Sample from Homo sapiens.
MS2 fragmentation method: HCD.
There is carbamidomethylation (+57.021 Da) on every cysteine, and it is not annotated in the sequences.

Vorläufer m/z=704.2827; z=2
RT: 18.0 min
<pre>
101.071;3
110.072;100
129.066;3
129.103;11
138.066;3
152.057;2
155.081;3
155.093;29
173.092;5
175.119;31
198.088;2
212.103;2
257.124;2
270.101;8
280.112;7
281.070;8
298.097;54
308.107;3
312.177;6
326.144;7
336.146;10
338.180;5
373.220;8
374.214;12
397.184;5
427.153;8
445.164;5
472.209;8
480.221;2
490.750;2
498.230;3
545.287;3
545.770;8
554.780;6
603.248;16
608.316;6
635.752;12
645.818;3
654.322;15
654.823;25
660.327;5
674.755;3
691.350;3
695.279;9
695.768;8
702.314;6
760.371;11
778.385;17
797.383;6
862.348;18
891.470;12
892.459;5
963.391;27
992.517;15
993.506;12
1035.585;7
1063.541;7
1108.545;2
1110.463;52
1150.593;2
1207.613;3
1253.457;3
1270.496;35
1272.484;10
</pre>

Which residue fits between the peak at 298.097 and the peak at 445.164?
The gap is 147.067, which matches phenylalanine (F), residue mass 147.068.

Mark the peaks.
175.119: y1 +R, 312.177: y2 +H, 472.209: y3 +C, 603.248: y4 +M, 702.314: y5 +V, 862.348: y6 +C, 963.391: y7 +T, 1110.463: y8 +F, 1270.496: y9 +C, 635.752: y9++, 298.097: b2 +HC, 445.164: b3 +F, 1253.457: y9-NH3, 427.153: b3-H2O, 270.101: a2, 695.279: precursor-H2O++, 695.768: precursor-NH3++, 280.112: int. CF-CO, 308.107: int. CF, 110.072: H immonium

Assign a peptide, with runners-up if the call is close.
HCFTCVMCHR
Reliability: high

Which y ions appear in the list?
y1, y2, y3, y4, y5, y6, y7, y8 and y9.

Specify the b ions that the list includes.
b2 and b3.

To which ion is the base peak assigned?
The peak at m/z 110.072 is assigned to H immonium, which represents the immonium ion of histidine.